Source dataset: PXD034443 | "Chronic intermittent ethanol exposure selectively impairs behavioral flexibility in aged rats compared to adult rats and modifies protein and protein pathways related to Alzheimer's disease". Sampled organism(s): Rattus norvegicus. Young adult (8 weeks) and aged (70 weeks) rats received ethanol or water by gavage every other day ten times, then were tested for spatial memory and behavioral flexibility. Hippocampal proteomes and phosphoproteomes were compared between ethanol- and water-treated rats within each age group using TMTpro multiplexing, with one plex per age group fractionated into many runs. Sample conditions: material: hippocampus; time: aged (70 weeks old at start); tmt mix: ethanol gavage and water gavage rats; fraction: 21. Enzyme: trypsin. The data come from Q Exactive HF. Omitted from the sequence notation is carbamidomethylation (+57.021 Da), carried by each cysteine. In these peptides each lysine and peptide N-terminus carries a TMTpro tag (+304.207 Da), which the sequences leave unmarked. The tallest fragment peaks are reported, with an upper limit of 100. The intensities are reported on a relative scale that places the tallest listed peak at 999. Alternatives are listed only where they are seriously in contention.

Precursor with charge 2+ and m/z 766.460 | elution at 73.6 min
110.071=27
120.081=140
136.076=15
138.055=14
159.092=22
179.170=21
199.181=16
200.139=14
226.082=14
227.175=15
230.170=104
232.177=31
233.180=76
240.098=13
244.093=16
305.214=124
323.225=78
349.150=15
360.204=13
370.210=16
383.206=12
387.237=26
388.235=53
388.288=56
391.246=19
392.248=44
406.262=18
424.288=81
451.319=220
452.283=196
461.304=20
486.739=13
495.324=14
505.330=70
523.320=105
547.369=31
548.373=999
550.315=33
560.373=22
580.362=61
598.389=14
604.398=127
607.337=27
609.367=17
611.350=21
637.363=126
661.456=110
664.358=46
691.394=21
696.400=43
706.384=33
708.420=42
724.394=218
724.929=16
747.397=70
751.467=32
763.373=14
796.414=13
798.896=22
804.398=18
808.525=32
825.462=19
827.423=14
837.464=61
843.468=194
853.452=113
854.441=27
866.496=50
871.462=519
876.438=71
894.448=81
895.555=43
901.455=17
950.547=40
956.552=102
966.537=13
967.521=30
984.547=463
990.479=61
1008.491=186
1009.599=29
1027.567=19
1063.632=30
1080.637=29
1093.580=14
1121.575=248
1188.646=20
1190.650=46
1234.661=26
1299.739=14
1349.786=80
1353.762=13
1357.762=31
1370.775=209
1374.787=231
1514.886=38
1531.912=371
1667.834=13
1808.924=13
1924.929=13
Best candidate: FANSFIPK
Confidence: high
Other possibilities: none in contention
Theoretical neutral mass: 1530.9055 Da | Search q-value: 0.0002 | Neutral mass: 1530.905 Da | Stretches of unproven order: none
Peak assignments: 120.081 imm. F | 305.214 cleaved tag | 349.150 internal-NSF | 424.288 a1 | 451.319 y1 | 452.283 b1 | 495.324 a2 | 523.320 b2 | 548.373 y2 | 609.367 a3 | 637.363 b3 | 661.456 y3 | 696.400 a4 | 706.384 b4-H2O | 724.394 b4 | 808.525 y4 | 843.468 a5 | 853.452 b5-H2O | 854.441 b5-NH3 | 871.462 b5 | 895.555 y5 | 956.552 a6 | 966.537 b6-H2O | 967.521 b6-NH3 | 984.547 b6 | 1009.599 y6 | 1080.637 y7 | 1531.912 precursor